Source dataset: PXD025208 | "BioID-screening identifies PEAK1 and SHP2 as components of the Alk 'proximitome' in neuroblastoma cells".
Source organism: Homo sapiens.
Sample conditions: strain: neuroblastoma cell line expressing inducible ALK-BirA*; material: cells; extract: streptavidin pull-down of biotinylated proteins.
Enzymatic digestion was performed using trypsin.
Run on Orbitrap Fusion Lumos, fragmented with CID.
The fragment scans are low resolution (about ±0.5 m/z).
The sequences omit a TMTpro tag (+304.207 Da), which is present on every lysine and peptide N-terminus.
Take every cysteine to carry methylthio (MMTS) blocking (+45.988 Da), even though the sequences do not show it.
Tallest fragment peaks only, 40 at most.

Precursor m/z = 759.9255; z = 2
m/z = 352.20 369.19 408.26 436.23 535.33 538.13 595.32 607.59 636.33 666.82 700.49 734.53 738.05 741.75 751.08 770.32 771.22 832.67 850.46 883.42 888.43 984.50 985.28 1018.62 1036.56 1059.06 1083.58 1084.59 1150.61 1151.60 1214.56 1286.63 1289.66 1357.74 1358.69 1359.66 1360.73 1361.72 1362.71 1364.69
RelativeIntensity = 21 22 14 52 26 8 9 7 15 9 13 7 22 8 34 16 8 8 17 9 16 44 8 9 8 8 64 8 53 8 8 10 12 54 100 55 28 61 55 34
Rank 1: MVTLTWNPPR (confident)
Formula: C63[13C]7H112N16[15N]2O17S
Calculated monoisotopic mass: 1517.8349 Da
Matched intensity: 44%
From protein: Striated muscle preferentially expressed protein kinase (SPEG, Q15772)
Residues: 1298-1307
Taxon: Homo sapiens
Observed mass: 1517.836 Da
Peaks accounted for:
  369.19 y3
  770.32 y6
  883.42 y7
  984.50 y8
  1083.58 y9
  436.23 b1
  535.33 b2
  636.33 b3
  850.46 b5
  1036.56 b6
  1150.61 b7
  352.20 y3-NH3
  1018.62 b6-H2O
  408.26 a1
  751.08 prec-H2O 2+
  771.22 y6 iso1
  1084.59 y9 iso1
  1151.60 b7 iso1